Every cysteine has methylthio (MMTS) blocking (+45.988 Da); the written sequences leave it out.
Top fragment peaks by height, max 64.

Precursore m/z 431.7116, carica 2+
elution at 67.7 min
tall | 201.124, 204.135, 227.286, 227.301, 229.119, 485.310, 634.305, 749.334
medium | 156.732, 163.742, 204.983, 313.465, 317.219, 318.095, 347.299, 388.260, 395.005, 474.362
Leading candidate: LDCPAIGK, high, 99%
Modified residues: only the fixed ones | Molecular formula: C36H63N9O11S2 | Calculated mass: 861.4088 Da | Mass error: -0.2 ppm | Matched intensity: 54% | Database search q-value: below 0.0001 | Precursor neutral mass: 861.409 Da
Ions assigned: {"a2": 201.124, "y2": 204.135, "b2": 229.119, "y3": 317.219, "internal CPA": 318.095, "y4": 388.260, "y5": 485.310, "y6": 634.305, "y7": 749.334}

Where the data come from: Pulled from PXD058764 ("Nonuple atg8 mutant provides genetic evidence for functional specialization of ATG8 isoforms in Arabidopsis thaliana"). This sample is of Arabidopsis thaliana origin. The sample: strain: Col-0; material: seedlings, 7-day-old; extract: streptavidin pull-down of biotinylated proteins, on-bead trypsin digest. Enzyme: trypsin. Spectra from Orbitrap Exploris 480, fragmentation method HCD.